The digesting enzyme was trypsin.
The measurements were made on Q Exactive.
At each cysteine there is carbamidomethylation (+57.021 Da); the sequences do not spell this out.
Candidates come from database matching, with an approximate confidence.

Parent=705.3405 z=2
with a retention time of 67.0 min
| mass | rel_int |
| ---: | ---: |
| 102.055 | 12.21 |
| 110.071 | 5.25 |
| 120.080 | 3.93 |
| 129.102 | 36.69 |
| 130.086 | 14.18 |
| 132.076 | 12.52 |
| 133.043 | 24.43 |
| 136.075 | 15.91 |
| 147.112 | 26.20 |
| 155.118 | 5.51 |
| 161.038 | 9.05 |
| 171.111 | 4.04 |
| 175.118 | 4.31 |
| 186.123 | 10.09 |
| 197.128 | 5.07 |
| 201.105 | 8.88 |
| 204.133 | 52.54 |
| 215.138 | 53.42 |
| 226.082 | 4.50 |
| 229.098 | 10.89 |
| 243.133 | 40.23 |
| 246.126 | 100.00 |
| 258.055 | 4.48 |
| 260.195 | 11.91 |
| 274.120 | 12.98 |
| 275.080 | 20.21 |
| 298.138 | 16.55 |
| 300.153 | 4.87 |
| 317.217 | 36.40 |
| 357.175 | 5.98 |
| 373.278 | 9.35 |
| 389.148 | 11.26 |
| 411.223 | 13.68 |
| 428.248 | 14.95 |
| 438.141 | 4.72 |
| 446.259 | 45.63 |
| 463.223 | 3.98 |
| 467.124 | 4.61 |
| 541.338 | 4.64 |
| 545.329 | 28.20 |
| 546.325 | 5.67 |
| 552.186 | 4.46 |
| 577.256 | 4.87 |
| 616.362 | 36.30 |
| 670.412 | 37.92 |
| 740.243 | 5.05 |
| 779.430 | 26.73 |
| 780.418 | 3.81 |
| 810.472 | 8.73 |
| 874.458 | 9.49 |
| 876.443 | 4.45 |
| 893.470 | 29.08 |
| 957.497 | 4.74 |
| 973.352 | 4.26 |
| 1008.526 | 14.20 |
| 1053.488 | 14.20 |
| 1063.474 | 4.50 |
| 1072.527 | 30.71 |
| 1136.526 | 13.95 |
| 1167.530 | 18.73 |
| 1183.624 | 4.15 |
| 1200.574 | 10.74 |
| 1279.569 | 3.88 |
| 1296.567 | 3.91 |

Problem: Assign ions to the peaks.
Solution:
147.112	y1 +K
204.133	y2 +G
317.217	y3 +L
446.259	y4 +E
545.329	y5 +V
616.362	y6 +A
779.430	y7 +Y
893.470	y8 +N
1167.530	y10 +NC
243.133	b2 +LE
357.175	b3 +N
129.102	y1-H2O
130.086	y1-NH3
186.123	y2-H2O
428.248	y4-H2O
876.443	y8-NH3
1279.569	y11-NH3
215.138	a2
171.111	int(AV)
275.080	int(NC)
300.153	int(AVE)
438.141	int(CNY)
552.186	int(NCNY)
102.055	imm. E
133.043	imm. C(cam)
136.075	imm. Y

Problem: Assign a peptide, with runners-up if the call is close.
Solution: LENCNYAVELGK
Confidence: 99%
Likely interfering peptide: CIDM[Oxidation]GM[Oxidation]PAEILK [z=2] - y2 260.195, b2 274.120, y3 373.278, b3 389.148, y6 670.412, b6 740.243, y10 1136.526